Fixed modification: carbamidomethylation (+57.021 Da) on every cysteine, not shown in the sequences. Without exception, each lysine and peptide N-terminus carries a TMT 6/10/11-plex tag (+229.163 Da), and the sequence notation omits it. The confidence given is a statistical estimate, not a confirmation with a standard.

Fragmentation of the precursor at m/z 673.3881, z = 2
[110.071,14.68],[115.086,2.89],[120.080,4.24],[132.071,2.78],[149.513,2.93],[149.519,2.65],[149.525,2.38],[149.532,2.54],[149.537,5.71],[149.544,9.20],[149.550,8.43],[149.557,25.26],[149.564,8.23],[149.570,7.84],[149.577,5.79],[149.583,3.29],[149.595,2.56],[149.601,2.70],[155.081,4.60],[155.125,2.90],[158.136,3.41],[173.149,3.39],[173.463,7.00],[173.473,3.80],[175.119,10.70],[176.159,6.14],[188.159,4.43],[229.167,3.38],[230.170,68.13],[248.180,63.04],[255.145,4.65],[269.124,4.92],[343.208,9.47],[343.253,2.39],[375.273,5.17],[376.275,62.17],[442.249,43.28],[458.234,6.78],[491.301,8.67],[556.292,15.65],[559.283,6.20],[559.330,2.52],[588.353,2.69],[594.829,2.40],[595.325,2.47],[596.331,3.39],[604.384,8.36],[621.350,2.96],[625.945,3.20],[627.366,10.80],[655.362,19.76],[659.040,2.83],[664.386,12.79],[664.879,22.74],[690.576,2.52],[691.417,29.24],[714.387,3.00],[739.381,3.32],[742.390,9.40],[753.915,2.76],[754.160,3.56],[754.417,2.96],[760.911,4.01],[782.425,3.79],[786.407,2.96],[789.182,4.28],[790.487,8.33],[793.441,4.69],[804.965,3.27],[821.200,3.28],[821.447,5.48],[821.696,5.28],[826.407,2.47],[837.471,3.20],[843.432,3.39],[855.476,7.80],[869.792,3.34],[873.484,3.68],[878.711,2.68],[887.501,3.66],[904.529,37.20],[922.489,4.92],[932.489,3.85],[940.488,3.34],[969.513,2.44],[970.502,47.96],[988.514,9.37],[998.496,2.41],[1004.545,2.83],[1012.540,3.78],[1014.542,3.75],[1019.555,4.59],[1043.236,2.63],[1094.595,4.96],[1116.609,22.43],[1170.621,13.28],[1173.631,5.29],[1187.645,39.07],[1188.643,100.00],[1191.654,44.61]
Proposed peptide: PDNVSLDK (99%)
Modified residues: only the fixed ones
Chemical formula: C53[13C]8H102N12[15N]2O19
Theoretical neutral mass: 1344.7655 Da
Error: -2.8 ppm
Bonds covered: 7 of 7
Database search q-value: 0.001
Observed mass: 1344.762 Da
Termini: one end was not made by the enzyme
Order not fixed by the main ion series: none
Ion assignments: 230.170 = tag ion; 376.275 = y1+; 442.249 = b2+; 491.301 = y2+; 556.292 = b3+; 604.384 = y3+; 627.366 = a4+; 655.362 = b4+; 664.386 = precursor-H2O++; 664.879 = precursor-NH3++; 691.417 = y4+; 742.390 = b5+; 790.487 = y5+; 837.471 = b6-H2O+; 855.476 = b6+; 887.501 = y6-NH3+; 904.529 = y6+; 970.502 = b7+; 1019.555 = y7+

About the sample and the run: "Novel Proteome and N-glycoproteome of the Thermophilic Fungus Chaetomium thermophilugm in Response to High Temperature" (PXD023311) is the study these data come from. Derived from Thermochaetoides thermophila. Digestion: trypsin. Note that the data were acquired on Q Exactive Plus with HCD fragmentation.